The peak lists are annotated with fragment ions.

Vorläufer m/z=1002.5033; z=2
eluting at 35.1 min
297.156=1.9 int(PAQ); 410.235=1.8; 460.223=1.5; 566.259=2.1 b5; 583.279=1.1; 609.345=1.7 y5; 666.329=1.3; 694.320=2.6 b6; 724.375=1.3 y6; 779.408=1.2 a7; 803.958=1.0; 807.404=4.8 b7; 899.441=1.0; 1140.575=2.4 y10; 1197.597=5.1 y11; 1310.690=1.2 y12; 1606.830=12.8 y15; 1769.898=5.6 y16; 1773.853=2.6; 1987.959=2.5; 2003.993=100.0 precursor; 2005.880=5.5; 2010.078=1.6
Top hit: YAYPAQIGPGVYDIHSPR 90%
Precursor error: +1.0 ppm | Intensity explained: 88% | Bonds covered: 8 of 17 | Peptide ends: one end was not made by the enzyme | Stretches of unproven order: Y1-A2, P4-A5, P9-Y12, I14-R18

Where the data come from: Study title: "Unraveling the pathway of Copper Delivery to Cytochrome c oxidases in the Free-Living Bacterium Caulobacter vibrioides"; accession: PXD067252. The specimen is from Caulobacter vibrioides NA1000. Proteins were cut into peptides with trypsin. For these measurements the instrument was timsTOF Pro.